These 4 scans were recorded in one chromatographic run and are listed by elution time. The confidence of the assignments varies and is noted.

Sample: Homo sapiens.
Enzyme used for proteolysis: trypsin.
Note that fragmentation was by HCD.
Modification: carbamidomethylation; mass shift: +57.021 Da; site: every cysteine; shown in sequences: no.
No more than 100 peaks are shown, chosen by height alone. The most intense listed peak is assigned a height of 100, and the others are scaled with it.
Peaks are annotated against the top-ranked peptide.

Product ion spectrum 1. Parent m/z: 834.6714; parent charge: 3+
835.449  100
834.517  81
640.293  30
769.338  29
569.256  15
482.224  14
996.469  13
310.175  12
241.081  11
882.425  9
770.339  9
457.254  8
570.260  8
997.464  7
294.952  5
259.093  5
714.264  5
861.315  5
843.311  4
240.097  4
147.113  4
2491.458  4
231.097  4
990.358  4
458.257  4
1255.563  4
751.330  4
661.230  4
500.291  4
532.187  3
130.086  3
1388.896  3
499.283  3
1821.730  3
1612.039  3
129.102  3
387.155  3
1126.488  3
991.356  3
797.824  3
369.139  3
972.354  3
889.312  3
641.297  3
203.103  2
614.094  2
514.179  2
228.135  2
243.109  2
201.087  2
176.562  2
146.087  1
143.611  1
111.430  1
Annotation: y1 +K = 147.113, y2 +Y = 310.175, y4 +GD = 482.224, y5 +S = 569.256, y6 +A = 640.293, y7 +E = 769.338, y8 +L = 882.425, y9 +N = 996.469, b2 +TE = 231.097, b5 +GDE = 532.187, b6 +E = 661.230, b8 +AE = 861.315, b9 +E = 990.358, y1-H2O = 129.102, y1-NH3 = 130.086, y7-H2O = 751.330, b5-H2O = 514.179, b7-H2O = 714.264, a2 = 203.103, internal EA = 201.087, internal NL = 228.135, internal EE-H2O = 241.081, internal EE = 259.093, y5 M+1 = 570.260, y6 M+1 = 641.297, y7 M+1 = 770.339, b9 M+1 = 991.356, y9 M+1 = 997.464
Possible peptides: {"TEGDEEAEEEQEENLEASGDYK selected as M+1": "85%"}

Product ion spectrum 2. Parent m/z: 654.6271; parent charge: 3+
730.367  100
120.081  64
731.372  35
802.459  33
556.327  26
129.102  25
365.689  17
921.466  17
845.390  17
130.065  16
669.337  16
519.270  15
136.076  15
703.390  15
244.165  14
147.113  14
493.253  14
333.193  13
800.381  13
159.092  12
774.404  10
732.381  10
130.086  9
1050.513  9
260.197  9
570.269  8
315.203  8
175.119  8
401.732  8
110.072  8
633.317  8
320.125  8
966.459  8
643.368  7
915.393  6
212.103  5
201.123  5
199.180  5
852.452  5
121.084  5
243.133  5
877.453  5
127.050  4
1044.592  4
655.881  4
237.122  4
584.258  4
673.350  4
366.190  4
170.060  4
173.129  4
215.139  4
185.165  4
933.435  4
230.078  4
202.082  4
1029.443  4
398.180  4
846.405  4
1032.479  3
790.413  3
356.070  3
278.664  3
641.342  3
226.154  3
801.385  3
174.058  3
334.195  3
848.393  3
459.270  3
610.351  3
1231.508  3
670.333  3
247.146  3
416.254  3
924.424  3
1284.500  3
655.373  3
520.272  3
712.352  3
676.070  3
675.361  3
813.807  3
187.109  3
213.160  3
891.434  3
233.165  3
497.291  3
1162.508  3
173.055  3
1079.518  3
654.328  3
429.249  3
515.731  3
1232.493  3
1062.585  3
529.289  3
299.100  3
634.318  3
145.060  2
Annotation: y1 +K = 147.113, y2 +W = 333.193, y3 +W = 519.270, y4 +N = 633.317, y5 +P = 730.367, y5++ = 365.689, y6 +D = 845.390, b2 +GD = 173.055, b3 +F = 320.125, b5 +IH = 570.269, b6 +V = 669.337, b7 +M = 800.381, b8 +D = 915.393, b9 +N = 1029.443, b11 +SD = 1231.508, y1-H2O = 129.102, y1-NH3 = 130.086, a2 = 145.060, a6 = 641.342, internal NS = 202.082, internal PN = 212.103, internal DN = 230.078, internal PNW = 398.180, internal FIHV = 497.291, internal PNWW = 584.258, H immonium = 110.072, F immonium = 120.081, W immonium = 159.092, F immonium M+1 = 121.084, y2 M+1 = 334.195, y5++ M+1 = 366.190, y3 M+1 = 520.272, y4 M+1 = 634.318, y5 M+1 = 731.372, y5 M+2 = 732.381, b7 M+1 = 801.385
Possible peptides: {"GDFIHVMDNSDPNWWK selected as M+1": "90%"}

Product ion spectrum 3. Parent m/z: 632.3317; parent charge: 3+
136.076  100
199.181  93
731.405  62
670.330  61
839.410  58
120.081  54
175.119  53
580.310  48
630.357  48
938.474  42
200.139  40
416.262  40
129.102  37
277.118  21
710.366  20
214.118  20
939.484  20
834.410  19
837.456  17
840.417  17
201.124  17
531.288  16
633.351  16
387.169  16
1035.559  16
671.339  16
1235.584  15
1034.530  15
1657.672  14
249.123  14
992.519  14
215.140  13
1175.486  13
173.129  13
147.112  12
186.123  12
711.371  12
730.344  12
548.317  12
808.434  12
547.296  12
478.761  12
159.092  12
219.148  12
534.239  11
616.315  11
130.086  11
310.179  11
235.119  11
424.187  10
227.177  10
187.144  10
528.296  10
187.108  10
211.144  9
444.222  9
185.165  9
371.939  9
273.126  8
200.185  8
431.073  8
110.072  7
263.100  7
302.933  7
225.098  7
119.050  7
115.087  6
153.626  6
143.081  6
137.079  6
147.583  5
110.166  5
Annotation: y1 +R = 175.119, y3 +LQ = 416.262, y5 +YM = 710.366, y6 +E = 839.410, y7 +V = 938.474, y13++ = 834.410, b2 +LL = 227.177, b8++ = 478.761, b9++ +V = 528.296, y8-NH3 = 1034.530, a2 = 199.181, internal PHMHNI = 730.344, H immonium = 110.072, Y immonium = 136.076, Y immonium M+1 = 137.079, a2 M+1 = 200.185, y5 M+1 = 711.371, y6 M+1 = 840.417, y7 M+1 = 939.484
Possible peptides: {"LLPHMHNIVEYMLQR selected as M+1": "90%"}

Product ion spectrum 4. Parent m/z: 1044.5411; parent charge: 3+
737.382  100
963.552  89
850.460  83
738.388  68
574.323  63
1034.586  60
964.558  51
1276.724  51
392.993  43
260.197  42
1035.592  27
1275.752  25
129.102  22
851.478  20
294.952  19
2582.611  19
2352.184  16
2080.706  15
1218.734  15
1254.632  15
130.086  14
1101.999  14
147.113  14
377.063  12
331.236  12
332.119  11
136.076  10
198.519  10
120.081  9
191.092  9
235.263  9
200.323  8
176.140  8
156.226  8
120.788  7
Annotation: y1 +K = 147.113, y2 +L = 260.197, y3 +A = 331.236, y5 +NE = 574.323, y6 +Y = 737.382, y7 +I = 850.460, y8 +L = 963.552, y9 +A = 1034.586, y1-H2O = 129.102, y1-NH3 = 130.086, F immonium = 120.081, Y immonium = 136.076, y6 M+1 = 738.388, y8 M+1 = 964.558, y9 M+1 = 1035.592
Possible peptides: {"NKDQEVNFQEYVTFLGALALIYNEALK selected as M+1": "75%", "N(+0.98)KDQEVNFQEYVTFLGALALIYNEALK": "5%"}